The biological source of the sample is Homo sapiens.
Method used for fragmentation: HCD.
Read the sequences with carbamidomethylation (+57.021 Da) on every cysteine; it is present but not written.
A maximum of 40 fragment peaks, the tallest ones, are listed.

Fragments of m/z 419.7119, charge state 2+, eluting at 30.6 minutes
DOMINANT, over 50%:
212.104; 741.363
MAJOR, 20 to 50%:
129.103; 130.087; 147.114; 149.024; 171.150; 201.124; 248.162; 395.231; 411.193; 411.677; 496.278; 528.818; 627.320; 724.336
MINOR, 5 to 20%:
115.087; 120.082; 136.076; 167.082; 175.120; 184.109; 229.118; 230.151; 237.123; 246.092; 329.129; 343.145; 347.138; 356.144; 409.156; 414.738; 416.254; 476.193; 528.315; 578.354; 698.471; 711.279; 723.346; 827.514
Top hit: PNMTFTK (firm)
Formula: C37H59N9O11S
Calculated mass: 837.4055 Da
Precursor neutral mass: 837.409 Da
Order taken from the database: none
Fragment matches: 147.114: y1 | 248.162: y2 | 395.231: y3 | 496.278: y4 | 627.320: y5 | 741.363: y6 | 212.104: b2 | 343.145: b3 | 129.103: y1-H2O | 130.087: y1-NH3 | 230.151: y2-H2O | 723.346: y6-H2O | 724.336: y6-NH3 | 184.109: a2 | 246.092: internal NM | 329.129: internal NMT-H2O | 347.138: internal NMT | 120.082: imm. F